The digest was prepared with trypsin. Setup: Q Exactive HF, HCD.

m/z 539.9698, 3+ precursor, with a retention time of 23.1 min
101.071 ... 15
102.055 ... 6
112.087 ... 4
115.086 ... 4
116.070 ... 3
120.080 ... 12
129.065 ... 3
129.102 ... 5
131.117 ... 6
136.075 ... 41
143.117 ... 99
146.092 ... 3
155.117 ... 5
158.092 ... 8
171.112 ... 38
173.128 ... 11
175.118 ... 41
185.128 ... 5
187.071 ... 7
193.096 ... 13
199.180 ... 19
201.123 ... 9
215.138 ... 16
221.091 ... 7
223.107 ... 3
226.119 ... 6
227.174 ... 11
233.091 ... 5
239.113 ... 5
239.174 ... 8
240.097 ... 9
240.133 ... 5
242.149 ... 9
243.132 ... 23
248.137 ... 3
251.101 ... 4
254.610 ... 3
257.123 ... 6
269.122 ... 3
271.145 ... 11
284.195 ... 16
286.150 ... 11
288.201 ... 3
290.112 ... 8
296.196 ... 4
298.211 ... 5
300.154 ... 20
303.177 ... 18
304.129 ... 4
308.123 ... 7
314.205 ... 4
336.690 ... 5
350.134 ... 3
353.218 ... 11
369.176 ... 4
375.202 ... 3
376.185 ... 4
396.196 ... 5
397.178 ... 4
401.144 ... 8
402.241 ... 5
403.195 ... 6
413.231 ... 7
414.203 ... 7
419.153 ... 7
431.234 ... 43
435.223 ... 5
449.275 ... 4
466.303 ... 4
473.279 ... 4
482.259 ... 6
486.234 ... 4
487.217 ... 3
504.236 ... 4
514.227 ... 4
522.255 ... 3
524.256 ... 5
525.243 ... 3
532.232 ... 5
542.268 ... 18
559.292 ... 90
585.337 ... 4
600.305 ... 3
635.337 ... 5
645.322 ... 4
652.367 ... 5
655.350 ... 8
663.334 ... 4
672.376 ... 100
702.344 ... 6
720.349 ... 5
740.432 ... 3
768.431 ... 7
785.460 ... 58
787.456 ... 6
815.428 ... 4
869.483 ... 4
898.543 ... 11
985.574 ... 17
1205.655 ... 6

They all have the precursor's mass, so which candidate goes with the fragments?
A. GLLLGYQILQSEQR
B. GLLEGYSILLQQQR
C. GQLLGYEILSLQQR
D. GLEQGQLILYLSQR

Option B. Matched b and y ions stand at 4 for A, 13 for B, 3 for C and 4 for D.

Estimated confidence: very high
Peak labels:
- y5+, 672.376
- a2+, 143.117
- y4+, 559.292
- y6+, 785.460
- y3+, 431.234
- imm Y, 136.075
- y1+, 175.118
- b2+, 171.112
- LE internal, 243.132
- LEG internal, 300.154
- LL-CO internal, 199.180
- y2+, 303.177
- y4-NH3+, 542.268
- y8+, 985.574
- b3+, 284.195
- LE-CO internal, 215.138
- imm Q, 101.071
- GY-CO internal, 193.096
- y7+, 898.543
- LL internal, 227.174
- y2-NH3+, 286.150
- SI-CO internal, 173.128
- LQ internal, 242.149
- SI internal, 201.123
- y5-NH3+, 655.350
- GYS-H2O internal, 290.112
- y1-NH3+, 158.092
- y6-NH3+, 768.431
- EG internal, 187.071
- GYS internal, 308.123
- GY internal, 221.091
- QQ internal, 257.123
- imm E, 102.055
- y10+, 1205.655
- b7-H2O+, 702.344
- y5++, 336.690
- b7+, 720.349
- YS-H2O internal, 233.091
- SIL internal, 314.205
- SIL-H2O internal, 296.196
- b8-H2O+, 815.428
- imm R-NH3, 112.087
- YS internal, 251.101
- EGY internal, 350.134
- YS-CO internal, 223.107